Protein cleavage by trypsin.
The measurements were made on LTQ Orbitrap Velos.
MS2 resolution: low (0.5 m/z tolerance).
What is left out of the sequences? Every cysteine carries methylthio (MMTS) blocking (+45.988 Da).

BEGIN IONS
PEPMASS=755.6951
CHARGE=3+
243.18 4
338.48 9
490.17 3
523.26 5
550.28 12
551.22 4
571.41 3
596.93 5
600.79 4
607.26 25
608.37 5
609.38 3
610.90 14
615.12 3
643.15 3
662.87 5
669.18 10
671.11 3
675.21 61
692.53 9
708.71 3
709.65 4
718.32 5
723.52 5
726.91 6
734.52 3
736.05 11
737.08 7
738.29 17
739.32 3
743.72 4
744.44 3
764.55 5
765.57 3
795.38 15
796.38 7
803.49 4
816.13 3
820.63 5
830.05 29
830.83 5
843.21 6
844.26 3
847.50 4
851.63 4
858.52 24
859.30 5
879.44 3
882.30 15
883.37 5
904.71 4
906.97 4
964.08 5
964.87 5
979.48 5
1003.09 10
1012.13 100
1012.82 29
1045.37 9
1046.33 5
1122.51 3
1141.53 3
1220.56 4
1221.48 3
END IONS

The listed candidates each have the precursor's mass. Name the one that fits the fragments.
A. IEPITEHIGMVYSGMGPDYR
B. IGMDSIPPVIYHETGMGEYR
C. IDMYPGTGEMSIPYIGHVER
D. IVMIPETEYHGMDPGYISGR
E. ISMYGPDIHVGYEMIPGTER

Which one? A, IEPITEHIGMVYSGMGPDYR. Matched b and y fragment ions: 21 for A, 4 for B, 6 for C, 3 for D and 3 for E.

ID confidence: 99%
Explained peaks: y4 at 550.28 | y5 at 607.26 | y6 at 738.29 | y7 at 795.38 | y8 at 882.30 | y9 at 1045.37 | y13^2 at 723.52 | y18^2 at 1012.13 | y18^3 at 675.21 | b2 at 243.18 | b11 at 1220.56 | b11^2 at 610.90 | b12^2 at 692.53 | b13^2 at 736.05 | b14^2 at 764.55 | b15^2 at 830.05 | b16^2 at 858.52 | y18-18^2 at 1003.09 | y4 13C at 551.22 | y5 13C at 608.37 | y6 13C at 739.32 | y7 13C at 796.38 | y8 13C at 883.37 | y9 13C at 1046.33 | b11 13C at 1221.48